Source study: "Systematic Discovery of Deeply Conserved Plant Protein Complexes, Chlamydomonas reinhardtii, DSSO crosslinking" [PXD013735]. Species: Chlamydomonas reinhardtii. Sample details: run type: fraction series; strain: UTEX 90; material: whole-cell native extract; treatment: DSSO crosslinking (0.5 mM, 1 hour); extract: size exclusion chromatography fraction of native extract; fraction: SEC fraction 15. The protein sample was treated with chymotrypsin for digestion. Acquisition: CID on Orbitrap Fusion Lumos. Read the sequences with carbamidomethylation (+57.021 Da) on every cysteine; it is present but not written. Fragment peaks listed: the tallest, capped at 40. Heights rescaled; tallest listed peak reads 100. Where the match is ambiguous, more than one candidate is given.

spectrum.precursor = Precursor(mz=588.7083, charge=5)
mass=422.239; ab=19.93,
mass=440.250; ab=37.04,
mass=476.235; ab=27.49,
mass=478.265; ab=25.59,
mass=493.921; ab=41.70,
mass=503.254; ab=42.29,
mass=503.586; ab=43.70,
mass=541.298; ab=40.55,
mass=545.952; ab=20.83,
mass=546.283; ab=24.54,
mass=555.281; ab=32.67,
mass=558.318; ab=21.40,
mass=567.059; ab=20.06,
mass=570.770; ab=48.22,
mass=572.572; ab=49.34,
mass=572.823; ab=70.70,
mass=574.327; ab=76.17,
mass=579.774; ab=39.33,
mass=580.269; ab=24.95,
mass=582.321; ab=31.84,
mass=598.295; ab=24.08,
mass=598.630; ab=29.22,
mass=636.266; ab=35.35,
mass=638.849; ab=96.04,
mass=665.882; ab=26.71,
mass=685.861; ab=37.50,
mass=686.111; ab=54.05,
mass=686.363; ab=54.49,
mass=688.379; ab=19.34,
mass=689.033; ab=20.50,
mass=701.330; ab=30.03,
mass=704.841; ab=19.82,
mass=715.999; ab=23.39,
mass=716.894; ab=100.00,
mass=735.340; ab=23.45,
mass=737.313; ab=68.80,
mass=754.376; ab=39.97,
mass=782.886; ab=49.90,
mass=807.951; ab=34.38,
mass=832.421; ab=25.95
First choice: AQVHNECKRGDIVGVEGFPGKSKKGEL
Conf.: uncertain, 60%
Also possible: other (uncertain, 40%)
Measured neutral mass: 2938.505 Da
Annotated peaks:
478.265 y14³⁺
503.254 b13³⁺
503.586 b13³⁺ 13C
555.281 b15³⁺
574.327 y11²⁺
598.295 b16³⁺
598.630 b16³⁺ 13C
638.849 y12²⁺
688.379 y13²⁺
704.841 b12²⁺
716.894 y14²⁺
754.376 b13²⁺
782.886 b14²⁺
832.421 b15²⁺